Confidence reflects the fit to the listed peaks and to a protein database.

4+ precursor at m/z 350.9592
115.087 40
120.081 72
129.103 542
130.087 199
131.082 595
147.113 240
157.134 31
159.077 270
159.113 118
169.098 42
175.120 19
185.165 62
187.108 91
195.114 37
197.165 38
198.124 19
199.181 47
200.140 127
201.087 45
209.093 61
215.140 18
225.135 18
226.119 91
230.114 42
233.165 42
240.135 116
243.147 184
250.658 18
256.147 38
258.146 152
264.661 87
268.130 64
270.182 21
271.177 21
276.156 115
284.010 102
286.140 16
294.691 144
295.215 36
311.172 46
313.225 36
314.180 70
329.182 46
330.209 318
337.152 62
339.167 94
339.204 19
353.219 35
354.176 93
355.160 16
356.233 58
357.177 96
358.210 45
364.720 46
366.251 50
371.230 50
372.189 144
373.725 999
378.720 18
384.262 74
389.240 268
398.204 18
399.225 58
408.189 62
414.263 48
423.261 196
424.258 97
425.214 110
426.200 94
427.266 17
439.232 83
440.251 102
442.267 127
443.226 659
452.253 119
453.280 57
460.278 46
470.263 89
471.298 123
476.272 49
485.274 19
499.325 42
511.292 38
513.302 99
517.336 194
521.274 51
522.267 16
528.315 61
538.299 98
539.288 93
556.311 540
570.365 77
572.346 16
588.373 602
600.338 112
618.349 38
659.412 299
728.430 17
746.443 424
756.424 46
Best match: NKEALVSAAKLEK
Confidence in the match: confident
Intensity explained: 76% | Bonds covered: 11 of 12 | Organism: Homo sapiens | Precursor neutral mass: 1399.808 Da
Ion assignments: y1-H2O (129.103), y1-NH3 (130.087), internal SA-CO (131.082), y1 (147.113), internal SA (159.077), internal VS-CO (159.113), internal VS-H2O (169.098), internal VS (187.108), internal AK (200.140), internal EA (201.087), b2-H2O (225.135), b2-NH3 (226.119), internal SAA (230.114), b2 (243.147), y4-NH3(2+) (250.658), y2-H2O (258.146), internal AAK (271.177), y2 (276.156), y5(2+) (294.691), internal KEA-H2O (311.172), internal AKL (313.225), internal KEA (329.182), y6(2+) (330.209), b3-H2O (354.176), b3-NH3 (355.160), internal SAAK (358.210), y7-H2O(2+) (364.720), y3-H2O (371.230), b3 (372.189), y7(2+) (373.725), internal AAKL (384.262), y3 (389.240), y8(2+) (423.261), b4-H2O (425.214), b4-NH3 (426.200), internal KEAL (442.267), b4 (443.226), y4-H2O (499.325), y4 (517.336), a5 (528.315), b5-H2O (538.299), b5-NH3 (539.288), b5 (556.311), y5-H2O (570.365), y5 (588.373), y6 (659.412), y7-H2O (728.430), y7 (746.443)

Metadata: Biological source: Homo sapiens. Cleavage enzyme: trypsin. Precursors were fragmented using HCD.